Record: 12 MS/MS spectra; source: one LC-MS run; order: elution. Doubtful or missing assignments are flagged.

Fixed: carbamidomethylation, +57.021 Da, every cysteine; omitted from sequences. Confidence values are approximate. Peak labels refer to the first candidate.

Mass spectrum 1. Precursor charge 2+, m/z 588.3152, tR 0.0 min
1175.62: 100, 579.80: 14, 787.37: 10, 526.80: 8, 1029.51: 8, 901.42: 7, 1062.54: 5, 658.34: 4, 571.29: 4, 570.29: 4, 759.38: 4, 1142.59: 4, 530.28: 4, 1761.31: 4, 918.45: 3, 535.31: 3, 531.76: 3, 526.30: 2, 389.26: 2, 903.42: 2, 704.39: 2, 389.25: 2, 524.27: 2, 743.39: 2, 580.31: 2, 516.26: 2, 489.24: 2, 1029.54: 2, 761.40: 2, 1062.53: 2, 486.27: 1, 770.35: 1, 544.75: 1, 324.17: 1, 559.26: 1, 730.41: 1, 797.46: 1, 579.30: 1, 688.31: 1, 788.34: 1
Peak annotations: y3 +NKK = 389.25, b4 = 530.28, b5 +Q = 658.34, b6 +E = 787.37, b7 +N = 901.42, b8 +K = 1029.51, b6-17 = 770.35, a6 = 759.38, p-18(2+) = 579.30, p-17(2+) = 579.80, p = 1175.62
Peptide candidates:
* RLMEQENKK, probability 0.75
* something else, probability 0.25
Neutral mass: 1174.616 Da

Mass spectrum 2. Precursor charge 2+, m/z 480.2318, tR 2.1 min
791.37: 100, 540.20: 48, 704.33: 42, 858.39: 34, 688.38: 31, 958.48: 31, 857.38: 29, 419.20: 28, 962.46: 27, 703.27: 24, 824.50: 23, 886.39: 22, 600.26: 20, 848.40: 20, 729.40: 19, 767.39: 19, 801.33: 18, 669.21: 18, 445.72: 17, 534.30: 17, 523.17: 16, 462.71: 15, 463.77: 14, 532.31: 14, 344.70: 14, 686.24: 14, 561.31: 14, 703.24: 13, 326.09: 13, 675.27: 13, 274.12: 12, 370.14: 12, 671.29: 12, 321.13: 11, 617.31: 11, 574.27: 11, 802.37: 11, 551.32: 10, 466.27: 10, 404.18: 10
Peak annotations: y5 = 617.31, y6 +S = 704.33, y7 +S = 791.37, b7 = 671.29, y5-17 = 600.26
Peptide candidates:
* APSSNVDNR, probability 0.80
* something else, probability 0.20
Neutral mass: 958.449 Da

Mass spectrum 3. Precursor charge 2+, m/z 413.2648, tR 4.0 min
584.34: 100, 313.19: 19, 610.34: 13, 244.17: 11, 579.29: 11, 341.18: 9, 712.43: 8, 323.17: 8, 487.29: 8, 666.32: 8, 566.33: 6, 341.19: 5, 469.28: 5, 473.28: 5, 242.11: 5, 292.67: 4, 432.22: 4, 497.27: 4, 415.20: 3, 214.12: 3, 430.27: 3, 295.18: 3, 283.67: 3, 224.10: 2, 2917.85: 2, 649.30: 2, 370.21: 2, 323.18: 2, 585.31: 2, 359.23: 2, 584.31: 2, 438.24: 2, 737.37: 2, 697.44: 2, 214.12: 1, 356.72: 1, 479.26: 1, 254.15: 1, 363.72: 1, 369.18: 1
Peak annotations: y2 +PK = 244.17, y4 +SV = 430.27, y5 +G = 487.29, y6 +P = 584.34, y6(2+) = 292.67, y7 +K = 712.43, y7(2+) = 356.72, y5-18 = 469.28, y6-18 = 566.33, y6-18(2+) = 283.67, PGS-18 internal = 224.10, PGS internal = 242.11, PGSV internal = 341.18, KPGS internal = 370.21, PGSVP internal = 438.24
Peptide candidates:
* LKPGSVPK, probability 0.90
Bonds covered: 5 of 7
Neutral mass: 824.515 Da

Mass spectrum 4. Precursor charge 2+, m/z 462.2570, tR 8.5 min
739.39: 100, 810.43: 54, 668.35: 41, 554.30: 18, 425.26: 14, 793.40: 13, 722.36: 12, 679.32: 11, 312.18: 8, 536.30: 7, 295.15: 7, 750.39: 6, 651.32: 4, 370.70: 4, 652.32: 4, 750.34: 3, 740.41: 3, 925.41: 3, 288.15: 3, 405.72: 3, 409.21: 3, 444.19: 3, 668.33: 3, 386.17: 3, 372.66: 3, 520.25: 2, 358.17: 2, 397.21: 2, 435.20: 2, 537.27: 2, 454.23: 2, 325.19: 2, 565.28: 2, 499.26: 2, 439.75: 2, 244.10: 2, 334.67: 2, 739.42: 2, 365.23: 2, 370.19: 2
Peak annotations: y2 +HR = 312.18, y3 +I = 425.26, y4 +E = 554.30, y5 +N = 668.35, y5(2+) = 334.67, y6 +A = 739.39, y7 +A = 810.43, y7(2+) = 405.72, b5 = 499.26, y2-17 = 295.15, y4-18 = 536.30, y4-17 = 537.27, y5-17 = 651.32, y6-17 = 722.36, y7-17 = 793.40, NE internal = 244.10, AANE internal = 386.17
Peptide candidates:
* LAANEIHR, probability 0.98
Bonds covered: 6 of 7
Neutral mass: 922.499 Da

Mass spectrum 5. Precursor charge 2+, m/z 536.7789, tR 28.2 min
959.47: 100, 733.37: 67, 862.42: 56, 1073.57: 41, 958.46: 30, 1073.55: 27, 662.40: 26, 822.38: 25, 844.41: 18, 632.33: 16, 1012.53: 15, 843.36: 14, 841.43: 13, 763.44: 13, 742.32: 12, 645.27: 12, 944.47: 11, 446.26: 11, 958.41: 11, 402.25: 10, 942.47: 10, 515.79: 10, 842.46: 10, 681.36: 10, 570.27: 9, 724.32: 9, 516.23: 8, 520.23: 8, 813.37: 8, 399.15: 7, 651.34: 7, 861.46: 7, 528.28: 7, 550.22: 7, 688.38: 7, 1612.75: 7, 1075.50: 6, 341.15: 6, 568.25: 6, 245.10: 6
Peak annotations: y4 = 446.26, y6 +GE = 632.33, y7 +T = 733.37, y8 +E = 862.42, y9 +P = 959.47, y8-18 = 844.41
Peptide candidates:
* LPETGELDAK, probability 0.95
Bonds covered: 5 of 9
Neutral mass: 1071.543 Da

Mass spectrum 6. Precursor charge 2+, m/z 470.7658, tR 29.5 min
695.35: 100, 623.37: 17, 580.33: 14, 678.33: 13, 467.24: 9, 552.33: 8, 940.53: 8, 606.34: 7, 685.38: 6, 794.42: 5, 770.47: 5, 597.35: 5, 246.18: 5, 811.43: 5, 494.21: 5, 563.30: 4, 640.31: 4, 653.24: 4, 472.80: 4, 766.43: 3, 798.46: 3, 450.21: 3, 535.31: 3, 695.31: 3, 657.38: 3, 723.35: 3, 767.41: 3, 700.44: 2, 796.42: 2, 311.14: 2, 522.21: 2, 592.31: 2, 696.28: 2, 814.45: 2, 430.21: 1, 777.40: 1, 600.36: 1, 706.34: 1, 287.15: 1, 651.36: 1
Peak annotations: y2 +VK = 246.18, b3 +RFY = 467.24, b4 +L = 580.33, b5 +D = 695.35, b6 +V = 794.42, y6-18 = 766.43, y6-17 = 767.41, b2-17 = 287.15, b3-17 = 450.21, b4-17 = 563.30, b5-17 = 678.33, b6-17 = 777.40, a4 = 552.33, p = 940.53, FY internal = 311.14
Peptide candidates:
* RFYLDVK, probability 0.65
* something else, probability 0.35
Neutral mass: 939.517 Da

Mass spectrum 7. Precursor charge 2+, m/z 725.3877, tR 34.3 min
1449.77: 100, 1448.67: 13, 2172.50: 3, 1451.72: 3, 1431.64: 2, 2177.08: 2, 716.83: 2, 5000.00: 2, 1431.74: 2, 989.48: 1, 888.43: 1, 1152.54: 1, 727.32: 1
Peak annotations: p = 1449.77
Peptide candidates:
* IREFICQTINR, probability 0.40
* something else, probability 0.60
Neutral mass: 1448.761 Da

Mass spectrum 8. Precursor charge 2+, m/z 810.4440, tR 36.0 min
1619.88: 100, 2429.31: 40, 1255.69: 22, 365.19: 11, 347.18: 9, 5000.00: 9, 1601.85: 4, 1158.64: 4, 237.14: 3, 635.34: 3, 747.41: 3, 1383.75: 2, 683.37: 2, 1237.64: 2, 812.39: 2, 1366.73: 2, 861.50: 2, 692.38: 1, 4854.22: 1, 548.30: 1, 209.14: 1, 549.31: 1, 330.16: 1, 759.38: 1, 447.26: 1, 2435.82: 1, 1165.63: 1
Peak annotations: no ion series assigned
Peptide candidates: no reliable match
Neutral mass: 1618.873 Da

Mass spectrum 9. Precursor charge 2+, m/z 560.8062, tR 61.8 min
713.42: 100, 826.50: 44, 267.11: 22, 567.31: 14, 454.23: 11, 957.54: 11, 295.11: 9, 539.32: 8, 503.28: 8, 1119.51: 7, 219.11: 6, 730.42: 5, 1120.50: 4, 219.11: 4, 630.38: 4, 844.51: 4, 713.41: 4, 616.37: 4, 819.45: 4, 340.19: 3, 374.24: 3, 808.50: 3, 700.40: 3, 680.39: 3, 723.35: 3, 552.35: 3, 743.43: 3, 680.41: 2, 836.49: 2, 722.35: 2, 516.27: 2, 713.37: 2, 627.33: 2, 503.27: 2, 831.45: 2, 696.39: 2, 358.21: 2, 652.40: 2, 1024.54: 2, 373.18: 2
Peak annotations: y3 +NLK = 374.24, y4 +E = 503.28, y5 +L = 616.37, y6 +P = 713.42, y7 +L = 826.50, y8 +M = 957.54, b2 +YM = 295.11, y6-17 = 696.39, y7-18 = 808.50, a2 = 267.11, PLEN internal = 454.23
Peptide candidates:
* YMLPLENLK, probability 0.95
Bonds covered: 6 of 8
Neutral mass: 1119.598 Da

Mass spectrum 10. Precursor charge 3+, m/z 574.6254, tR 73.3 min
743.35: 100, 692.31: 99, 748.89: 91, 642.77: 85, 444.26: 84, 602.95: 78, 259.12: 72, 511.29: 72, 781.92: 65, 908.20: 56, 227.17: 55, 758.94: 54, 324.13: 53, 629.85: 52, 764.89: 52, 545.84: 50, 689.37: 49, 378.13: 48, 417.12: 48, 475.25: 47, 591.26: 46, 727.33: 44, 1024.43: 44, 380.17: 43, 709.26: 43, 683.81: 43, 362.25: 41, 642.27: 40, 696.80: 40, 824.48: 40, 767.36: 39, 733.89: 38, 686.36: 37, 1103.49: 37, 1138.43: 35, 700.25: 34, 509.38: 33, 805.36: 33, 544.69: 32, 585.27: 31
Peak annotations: y5 = 475.25, y7 +HM = 743.35, y11(2+) = 642.27, b2 +IL = 227.17
Peptide candidates:
* ILIVDFDYHMGDGVK, probability 0.75
* something else, probability 0.25
Neutral mass: 1720.854 Da

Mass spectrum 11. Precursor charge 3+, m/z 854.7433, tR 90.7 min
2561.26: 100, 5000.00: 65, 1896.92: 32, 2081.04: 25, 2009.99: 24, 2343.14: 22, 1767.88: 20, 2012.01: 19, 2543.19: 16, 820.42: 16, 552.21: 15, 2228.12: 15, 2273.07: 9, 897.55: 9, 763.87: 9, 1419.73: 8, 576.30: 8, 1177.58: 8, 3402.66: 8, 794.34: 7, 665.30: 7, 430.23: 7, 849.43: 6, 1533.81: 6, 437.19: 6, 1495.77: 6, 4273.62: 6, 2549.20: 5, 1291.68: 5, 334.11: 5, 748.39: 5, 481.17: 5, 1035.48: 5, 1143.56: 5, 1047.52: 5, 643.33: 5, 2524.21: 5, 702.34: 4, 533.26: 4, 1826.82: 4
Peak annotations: y4 = 430.23, b3 +SMD = 334.11, b4 +F = 481.17, b5 +A = 552.21, b6 +L = 665.30, b7 +E = 794.34, b9 +QL = 1035.48
Peptide candidates:
* SMDFALEQLNEGDWVHIFPEGK, probability 0.90
Bonds covered: 7 of 21
Neutral mass: 2561.208 Da

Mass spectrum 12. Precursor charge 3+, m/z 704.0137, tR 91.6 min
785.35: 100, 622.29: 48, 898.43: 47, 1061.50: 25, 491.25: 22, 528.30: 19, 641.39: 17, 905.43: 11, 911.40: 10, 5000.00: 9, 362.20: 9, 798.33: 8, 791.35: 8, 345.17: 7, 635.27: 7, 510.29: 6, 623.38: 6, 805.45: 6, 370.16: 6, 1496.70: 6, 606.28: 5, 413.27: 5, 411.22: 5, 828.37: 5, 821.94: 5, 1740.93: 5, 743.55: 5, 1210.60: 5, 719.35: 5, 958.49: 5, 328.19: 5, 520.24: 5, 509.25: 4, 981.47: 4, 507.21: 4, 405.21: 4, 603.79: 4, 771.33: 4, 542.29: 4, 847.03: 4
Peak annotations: y3 +QSK = 362.20, y4 +E = 491.25, b4 = 413.27, b5 +D = 528.30, b6 +L = 641.39, b10 = 1210.60, y3-17 = 345.17, b5-18 = 510.29, b6-18 = 623.38, DLYD internal = 507.21, LYDQ internal = 520.24
Peptide candidates:
* SLVLDLYDQYVYM(ox)EQSK, probability 0.90
Bonds covered: 6 of 16
Neutral mass: 2109.019 Da

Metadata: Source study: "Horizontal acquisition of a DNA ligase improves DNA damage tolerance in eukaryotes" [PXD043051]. Sample species: Adineta vaga. Experimental condition: material: whole animal soluble protein extract. The protease here was trypsin. Spectra were acquired on timsTOF Pro.